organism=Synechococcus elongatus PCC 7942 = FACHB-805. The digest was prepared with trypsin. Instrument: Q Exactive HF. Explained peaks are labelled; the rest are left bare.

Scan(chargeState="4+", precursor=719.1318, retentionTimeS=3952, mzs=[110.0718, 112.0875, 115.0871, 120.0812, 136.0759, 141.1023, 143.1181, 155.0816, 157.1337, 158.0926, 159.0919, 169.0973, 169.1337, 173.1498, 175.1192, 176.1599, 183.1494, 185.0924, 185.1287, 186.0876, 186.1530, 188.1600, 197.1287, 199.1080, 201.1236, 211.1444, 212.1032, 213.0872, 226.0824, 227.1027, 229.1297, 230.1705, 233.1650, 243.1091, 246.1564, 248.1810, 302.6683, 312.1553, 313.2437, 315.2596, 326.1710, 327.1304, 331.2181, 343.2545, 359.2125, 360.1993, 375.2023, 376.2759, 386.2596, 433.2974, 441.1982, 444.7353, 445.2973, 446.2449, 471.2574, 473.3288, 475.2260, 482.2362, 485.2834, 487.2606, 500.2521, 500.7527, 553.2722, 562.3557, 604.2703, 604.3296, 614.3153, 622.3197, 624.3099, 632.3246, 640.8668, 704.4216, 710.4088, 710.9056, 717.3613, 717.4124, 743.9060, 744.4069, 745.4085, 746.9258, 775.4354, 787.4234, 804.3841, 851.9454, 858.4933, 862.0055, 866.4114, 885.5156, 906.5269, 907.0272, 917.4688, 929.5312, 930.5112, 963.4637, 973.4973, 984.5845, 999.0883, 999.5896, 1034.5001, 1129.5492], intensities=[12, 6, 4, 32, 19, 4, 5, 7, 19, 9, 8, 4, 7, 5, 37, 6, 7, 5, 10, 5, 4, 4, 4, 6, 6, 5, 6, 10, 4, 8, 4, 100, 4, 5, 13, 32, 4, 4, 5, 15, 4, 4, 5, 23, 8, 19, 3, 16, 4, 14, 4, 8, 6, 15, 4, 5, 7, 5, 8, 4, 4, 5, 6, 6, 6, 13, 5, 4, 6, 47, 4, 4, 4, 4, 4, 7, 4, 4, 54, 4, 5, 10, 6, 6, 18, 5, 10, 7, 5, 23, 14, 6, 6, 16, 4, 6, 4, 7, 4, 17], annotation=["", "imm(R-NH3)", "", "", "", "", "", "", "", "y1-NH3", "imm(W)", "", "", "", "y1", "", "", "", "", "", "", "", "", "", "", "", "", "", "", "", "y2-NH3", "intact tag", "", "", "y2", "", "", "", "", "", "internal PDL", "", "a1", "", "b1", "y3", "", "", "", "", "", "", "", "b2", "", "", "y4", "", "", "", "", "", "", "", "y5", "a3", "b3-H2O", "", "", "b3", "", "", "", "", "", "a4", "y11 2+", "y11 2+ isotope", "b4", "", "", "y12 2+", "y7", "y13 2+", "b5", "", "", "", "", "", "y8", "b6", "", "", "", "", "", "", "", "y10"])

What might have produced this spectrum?
(tmt)-ESWILANQESK(tmt)PDLSLEDNAR
Certainty: firm

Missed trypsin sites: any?
There are none.